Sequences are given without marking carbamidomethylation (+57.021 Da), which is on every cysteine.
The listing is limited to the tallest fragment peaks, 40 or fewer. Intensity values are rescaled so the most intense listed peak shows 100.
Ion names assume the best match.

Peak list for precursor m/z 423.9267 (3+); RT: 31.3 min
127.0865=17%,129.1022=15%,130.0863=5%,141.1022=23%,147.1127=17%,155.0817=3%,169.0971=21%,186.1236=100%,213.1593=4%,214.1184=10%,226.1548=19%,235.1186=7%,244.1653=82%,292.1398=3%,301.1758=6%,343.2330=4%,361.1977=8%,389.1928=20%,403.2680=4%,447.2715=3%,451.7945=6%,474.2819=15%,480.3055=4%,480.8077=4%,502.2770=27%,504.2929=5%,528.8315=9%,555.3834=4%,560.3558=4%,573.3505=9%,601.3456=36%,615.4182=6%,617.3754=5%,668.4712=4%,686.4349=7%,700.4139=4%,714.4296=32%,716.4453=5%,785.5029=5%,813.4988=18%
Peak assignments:
147.11,y1 +K
244.17,y2 +P
343.23,y3 +V
555.38,y5 +VI
668.47,y6 +I
403.27,y7++ +H
451.79,y8++ +P
480.31,y9++ +G
528.83,y10++ +P
214.12,b2 +NV
129.10,y1-H2O
130.09,y1-NH3
226.15,y2-H2O
186.12,a2
127.09,int PG-CO
155.08,int PG
213.16,int IV
235.12,int PH
292.14,int GPH
389.19,int PGPH
447.27,int PHIV
502.28,int PGPHI
560.36,int PHIVI
601.35,int PGPHIV
480.81,y9++ M+1
Proposed peptide: NVPGPHIVIVPK
Certainty: 99%
Chemical formula: C60H100N16O14
Calculated mass: 1268.7605 Da
Bond coverage: 9 of 11
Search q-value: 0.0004
Observed mass: 1268.758 Da
Order taken from the database: N1-V2, V8-I9

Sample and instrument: The proteins were cleaved with trypsin. Analysis was carried out on Orbitrap Fusion.